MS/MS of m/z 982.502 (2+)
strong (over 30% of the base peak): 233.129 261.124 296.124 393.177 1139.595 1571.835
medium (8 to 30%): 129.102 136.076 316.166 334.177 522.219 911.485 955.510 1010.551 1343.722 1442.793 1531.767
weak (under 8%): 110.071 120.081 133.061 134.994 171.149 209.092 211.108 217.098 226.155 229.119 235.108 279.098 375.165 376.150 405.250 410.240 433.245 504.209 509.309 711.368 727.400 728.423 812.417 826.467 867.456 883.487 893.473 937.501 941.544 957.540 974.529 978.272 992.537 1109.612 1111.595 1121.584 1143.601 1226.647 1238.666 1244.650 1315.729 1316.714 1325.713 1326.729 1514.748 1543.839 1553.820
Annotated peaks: y1 +N 133.061, y2 +Y 296.124, y3 +P 393.177, y4 +E 522.219, y14 1531.767, b2 +FS 235.108, b3 +V 334.177, b4 +V 433.245, b9 941.544, b11 +SD 1143.601, b12 +T 1244.650, b13 +V 1343.722, b14 +V 1442.793, b15 +E 1571.835, y2-NH3 279.098, y3-H2O 375.165, y3-NH3 376.150, y4-H2O 504.209, y14-NH3 1514.748, b2-H2O 217.098, b3-H2O 316.166, b12-H2O 1226.647, b13-H2O 1325.713, b15-H2O 1553.820, a4 405.250, a13 1315.729, a15 1543.839, internal VE-H2O 211.108, internal PK 226.155, internal VE 229.119, internal PY-CO 233.129, internal PY 261.124, internal PSPK 410.240, internal PSPKV 509.309, Imm-F 120.081, Imm-Y 136.076
Proposed peptides:
1) FSVVPSPKVSDTVVEPYN | secure
PTMs: none; Elemental formula: C90H138N20O29; Bond coverage: 11 of 17; Order not shown by the fragments: F1-S2, P5-V9, S10-D11

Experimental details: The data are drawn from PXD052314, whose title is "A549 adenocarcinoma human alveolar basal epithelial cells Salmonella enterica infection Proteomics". The study covers Escherichia coli and Homo sapiens. Recorded for this sample: strain: A549; material: cells. Which protease was used? None; the peptides were measured undigested. The mass spectrometer used was Orbitrap Exploris 480, with HCD as the fragmentation method.